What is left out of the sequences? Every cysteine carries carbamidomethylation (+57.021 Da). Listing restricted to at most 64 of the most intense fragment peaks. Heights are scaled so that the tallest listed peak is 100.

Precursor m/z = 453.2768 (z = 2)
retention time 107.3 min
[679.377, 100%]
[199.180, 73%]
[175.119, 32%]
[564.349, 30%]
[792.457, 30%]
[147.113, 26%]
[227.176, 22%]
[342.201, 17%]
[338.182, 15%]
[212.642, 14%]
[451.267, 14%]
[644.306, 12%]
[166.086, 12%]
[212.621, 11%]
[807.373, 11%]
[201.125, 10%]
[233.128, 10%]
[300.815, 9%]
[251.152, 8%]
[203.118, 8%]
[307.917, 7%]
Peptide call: LLDLLYR - confident, 99%
PTMs: none; Formula: C43H72N10O11; Calculated mass: 904.5382 Da; Precursor mass error: +0.9 ppm; Matched intensity: 71%; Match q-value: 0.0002; Protein: Cytochrome P450 2B3 (Cyp2b3, P13107); Location: 198-204; Observed mass: 904.539 Da
Assignments:
y1 +R: 175.12
y2 +Y: 338.18
y3 +L: 451.27
y4 +L: 564.35
y5 +D: 679.38
y6 +L: 792.46
b2 +LL: 227.18
b3 +D: 342.20
a2: 199.18

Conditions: Origin (species): Rattus norvegicus. Sample conditions: strain: Sprague-Dawley; material: liver; treatment: disulfiram; dose: 100 mg/kg body weight; medium: standard diet; time: 12 weeks. Proteins were subjected to digestion with trypsin. Data were collected with HCD fragmentation on Q Exactive.